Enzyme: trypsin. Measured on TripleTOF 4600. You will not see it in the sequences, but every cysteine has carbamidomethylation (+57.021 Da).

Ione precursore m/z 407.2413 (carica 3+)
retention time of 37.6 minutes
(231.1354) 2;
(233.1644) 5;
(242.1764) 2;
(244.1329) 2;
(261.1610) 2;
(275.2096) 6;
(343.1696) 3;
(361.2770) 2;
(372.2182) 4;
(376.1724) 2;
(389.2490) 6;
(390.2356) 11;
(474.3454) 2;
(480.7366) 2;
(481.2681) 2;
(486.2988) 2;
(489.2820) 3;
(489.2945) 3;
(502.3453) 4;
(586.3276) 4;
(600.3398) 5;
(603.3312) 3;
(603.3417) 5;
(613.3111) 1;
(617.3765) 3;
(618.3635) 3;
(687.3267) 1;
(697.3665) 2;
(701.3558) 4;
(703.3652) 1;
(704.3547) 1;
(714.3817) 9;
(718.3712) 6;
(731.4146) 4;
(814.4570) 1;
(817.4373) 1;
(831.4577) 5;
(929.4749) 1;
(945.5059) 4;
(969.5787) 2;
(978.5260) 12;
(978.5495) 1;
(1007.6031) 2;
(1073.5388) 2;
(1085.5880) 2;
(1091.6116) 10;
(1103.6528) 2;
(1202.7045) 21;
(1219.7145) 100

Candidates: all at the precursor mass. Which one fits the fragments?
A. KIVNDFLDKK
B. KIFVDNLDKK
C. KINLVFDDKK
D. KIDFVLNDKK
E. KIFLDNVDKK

Answer: E, KIFLDNVDKK. b and y ion matches: 5 for A, 8 for B, 5 for C, 6 for D and 13 for E.

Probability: 99%
Annotated peaks: 275.21: y2, 372.22: y3-H2O, 389.25: b3, 390.24: y3, 474.35: a4, 489.29: y4, 502.35: b4, 586.33: y5-NH3, 600.34: b5-NH3, 603.34: y5, 617.38: b5, 701.36: y6-NH3, 714.38: b6-NH3, 718.37: y6, 731.41: b6, 831.46: y7, 945.51: b8, 978.53: y8, 1091.61: y9, 1219.71: precursor